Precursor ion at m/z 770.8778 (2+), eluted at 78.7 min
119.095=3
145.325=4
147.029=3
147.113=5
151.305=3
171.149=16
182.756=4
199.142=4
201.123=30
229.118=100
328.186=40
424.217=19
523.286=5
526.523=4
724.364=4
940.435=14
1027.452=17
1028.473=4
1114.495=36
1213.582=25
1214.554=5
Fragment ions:
y1: 147.11
int VV-28: 171.15
int VV: 199.14
a2: 201.12
b2: 229.12
b3: 328.19
y4: 424.22
y5: 523.29
y7: 724.36
y9: 940.44
y10: 1027.45
y11: 1114.50
y12: 1213.58
b13-17: 1214.55
ID: VEVVSSSENSVGGYK (0.99)
Modifications: none
Elemental formula: C65H105N17O26
Monoisotopic mass: 1539.7417 Da
Error: -0.4 ppm
Explained intensity: 93%
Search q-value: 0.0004
Residues the ladder does not order: V1-E2, S7-E8, N9-S10, G12-Y14

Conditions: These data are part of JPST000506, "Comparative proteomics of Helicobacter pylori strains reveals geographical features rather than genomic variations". The sample: organism: Helicobacter pylori. The enzyme used for digestion was trypsin.